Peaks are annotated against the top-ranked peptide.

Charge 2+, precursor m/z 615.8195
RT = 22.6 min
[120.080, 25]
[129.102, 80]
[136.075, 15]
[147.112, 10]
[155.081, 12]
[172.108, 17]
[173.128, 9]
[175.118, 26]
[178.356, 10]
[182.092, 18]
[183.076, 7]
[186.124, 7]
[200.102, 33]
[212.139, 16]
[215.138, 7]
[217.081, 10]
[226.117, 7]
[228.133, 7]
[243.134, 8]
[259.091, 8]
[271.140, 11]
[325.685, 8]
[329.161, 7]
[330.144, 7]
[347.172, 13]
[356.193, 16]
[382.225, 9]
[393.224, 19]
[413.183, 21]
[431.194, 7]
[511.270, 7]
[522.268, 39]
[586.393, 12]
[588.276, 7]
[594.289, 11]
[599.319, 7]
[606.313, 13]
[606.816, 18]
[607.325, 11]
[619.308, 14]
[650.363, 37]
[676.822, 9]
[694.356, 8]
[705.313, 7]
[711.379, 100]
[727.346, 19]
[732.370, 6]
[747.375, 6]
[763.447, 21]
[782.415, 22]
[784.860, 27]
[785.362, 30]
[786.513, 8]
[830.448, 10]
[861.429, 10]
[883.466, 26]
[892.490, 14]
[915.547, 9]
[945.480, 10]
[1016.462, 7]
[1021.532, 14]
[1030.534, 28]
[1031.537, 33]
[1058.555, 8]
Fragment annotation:
m/z 711.38: y6
m/z 200.10: b2
m/z 1031.54: y9+i
m/z 1030.53: y9
m/z 175.12: y1
m/z 883.47: y8
m/z 120.08: F immonium
m/z 782.42: y7
m/z 182.09: b2-H2O
m/z 606.82: precursor-H2O²⁺+i
m/z 172.11: a2
m/z 356.19: y6²⁺
m/z 606.31: precursor-H2O²⁺
m/z 347.17: b3
m/z 694.36: y6-NH3
m/z 330.14: b3-NH3
m/z 431.19: b4-NH3
m/z 183.08: b2-NH3
m/z 329.16: b3-H2O
Call: QAFTAPPENVR as its M+1 isotope, 90%
Mods: none
Chemical formula: C54H84N16O17
Calculated mass: 1228.6200 Da
Intensity explained: 40%
Bond coverage: 5 of 10

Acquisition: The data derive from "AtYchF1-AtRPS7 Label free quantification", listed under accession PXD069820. The sample comes from Arabidopsis thaliana. Recorded for this sample: material: whole seedlings; time: 11 days old. Protease used: trypsin. Spectra were acquired by HCD fragmentation; the instrument was Orbitrap Fusion Lumos.